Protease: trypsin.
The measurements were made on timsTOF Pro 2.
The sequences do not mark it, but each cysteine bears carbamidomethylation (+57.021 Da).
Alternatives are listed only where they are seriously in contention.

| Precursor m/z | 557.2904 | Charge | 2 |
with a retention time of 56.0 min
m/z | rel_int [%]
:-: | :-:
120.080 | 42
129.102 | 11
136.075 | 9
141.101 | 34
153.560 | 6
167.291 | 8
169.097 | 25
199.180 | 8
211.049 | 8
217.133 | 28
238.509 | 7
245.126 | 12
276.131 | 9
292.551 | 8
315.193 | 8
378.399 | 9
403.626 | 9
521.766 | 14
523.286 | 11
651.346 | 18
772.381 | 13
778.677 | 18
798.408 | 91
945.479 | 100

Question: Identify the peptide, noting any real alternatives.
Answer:
* APFFQFQTK: 0.99

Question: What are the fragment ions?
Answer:
- y4, 523.286
- y5, 651.346
- y6, 798.408
- y7, 945.479
- y8++, 521.766
- b2, 169.097
- y1-H2O, 129.102
- a2, 141.101
- int(PF-CO), 217.133
- int(PF), 245.126
- int(FQ), 276.131
- immonium F, 120.080

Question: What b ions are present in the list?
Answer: b2.

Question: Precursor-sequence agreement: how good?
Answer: Calc. m/z 557.2900, error +0.7 ppm.